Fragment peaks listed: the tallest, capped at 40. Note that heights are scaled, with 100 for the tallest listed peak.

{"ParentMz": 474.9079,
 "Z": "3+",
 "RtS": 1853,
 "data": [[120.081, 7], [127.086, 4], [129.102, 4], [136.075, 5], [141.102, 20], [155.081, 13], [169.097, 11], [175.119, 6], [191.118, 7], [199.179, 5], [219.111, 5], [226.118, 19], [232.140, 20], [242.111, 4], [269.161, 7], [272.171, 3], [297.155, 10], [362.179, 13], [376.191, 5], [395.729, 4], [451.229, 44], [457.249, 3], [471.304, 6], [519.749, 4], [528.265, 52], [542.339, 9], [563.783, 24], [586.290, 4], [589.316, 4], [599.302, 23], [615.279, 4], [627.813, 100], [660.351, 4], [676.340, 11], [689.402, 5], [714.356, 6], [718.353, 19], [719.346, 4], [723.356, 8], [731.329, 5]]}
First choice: APGAAPARPEESGGR (near certain)
Molecular formula: C58H95N21O21
Theoretical neutral mass: 1421.7011 Da
Precursor error: +0.5 ppm
Backbone bonds with an ion: 9 of 14
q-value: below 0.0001
Protein's organism: Pseudomonas aeruginosa
Precursor neutral mass: 1421.702 Da
Order not shown by the fragments: P6-R8, P9-E11, S12-G13
Identified fragments: 127.086 [internal PG-28], 141.102 [a2], 155.081 [internal PG], 169.097 [b2], 175.119 [y1], 226.118 [b3], 232.140 [y2], 269.161 [a4], 297.155 [b4], 376.191 [y4], 451.229 [b10-17^2+], 519.749 [y10-17^2+], 528.265 [y10^2+], 563.783 [y11^2+], 599.302 [y12^2+], 627.813 [y13^2+], 676.340 [y14^2+], 731.329 [y7]

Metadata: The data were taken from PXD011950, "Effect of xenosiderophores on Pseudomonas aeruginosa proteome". The sample is from Pseudomonas aeruginosa PAO1. Cells lysed by sonication; protein precipitated with ammonium acetate in methanol, reduced, alkylated and digested with trypsin; nanoLC-MS/MS on an EASY-nLC 1000 with a Q Exactive Plus, label-free shotgun proteomics. Sample conditions: strain: PAO1; material: cell lysate; medium: iron-starvation medium. The proteins underwent trypsin digestion.